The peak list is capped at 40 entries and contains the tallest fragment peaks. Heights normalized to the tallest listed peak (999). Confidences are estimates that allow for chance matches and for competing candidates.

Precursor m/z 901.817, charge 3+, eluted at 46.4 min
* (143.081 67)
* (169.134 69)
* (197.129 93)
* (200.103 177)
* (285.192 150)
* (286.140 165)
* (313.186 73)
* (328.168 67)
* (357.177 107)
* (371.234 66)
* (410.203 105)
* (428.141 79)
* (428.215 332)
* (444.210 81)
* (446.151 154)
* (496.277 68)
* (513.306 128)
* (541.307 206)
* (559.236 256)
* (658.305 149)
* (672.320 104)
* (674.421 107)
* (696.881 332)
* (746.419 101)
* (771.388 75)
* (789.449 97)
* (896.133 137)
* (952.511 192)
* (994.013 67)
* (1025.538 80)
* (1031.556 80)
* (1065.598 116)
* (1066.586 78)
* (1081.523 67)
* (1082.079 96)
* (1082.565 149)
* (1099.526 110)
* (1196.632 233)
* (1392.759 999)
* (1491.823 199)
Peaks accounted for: 674.421 y6, 789.449 y7 +D, 952.511 y8 +Y, 1065.598 y9 +L, 1196.632 y10 +M, 1392.759 y12 +PV, 696.881 y12^2, 1491.823 y13 +V, 746.419 y13^2, 1025.538 y19^2, 1082.079 y20^2 +I, 143.081 b2 +AA, 200.103 b3 +G, 313.186 b4 +L, 428.215 b5 +D, 541.307 b6 +I, 1099.526 b12, 410.203 b5-18, 1081.523 b12-18, 285.192 a4, 513.306 a6, 896.133 precursor-17^3, 169.134 VP-28 internal, 197.129 VP internal, 286.140 GLD internal, 328.168 PVM internal, 357.177 AGLD internal
Suggested sequence: AAGLDIIDGDSAIVPVMLYDAKLSQK
P(correct): 0.99
Modifications: none
Elemental formula: C120H199N29O39S
Theoretical neutral mass: 2702.4201 Da
Intensity explained: 77%
Bond coverage: 14 of 25
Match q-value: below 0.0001
From protein: 2-amino-3-ketobutyrate coenzyme A ligase (kbl, F0RGP3)
Residues: 315-340
Organism: Cellulophaga lytica

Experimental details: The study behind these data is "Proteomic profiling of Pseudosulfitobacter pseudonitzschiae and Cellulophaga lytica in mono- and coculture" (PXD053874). Species in the dataset: Cellulophaga lytica and Pseudosulfitobacter pseudonitzschiae. Sample conditions: material: cells from agar colonies; medium: RMAR agar (1.2% agar). Peptides were generated by digestion with trypsin. Acquisition: HCD on Orbitrap Exploris 480.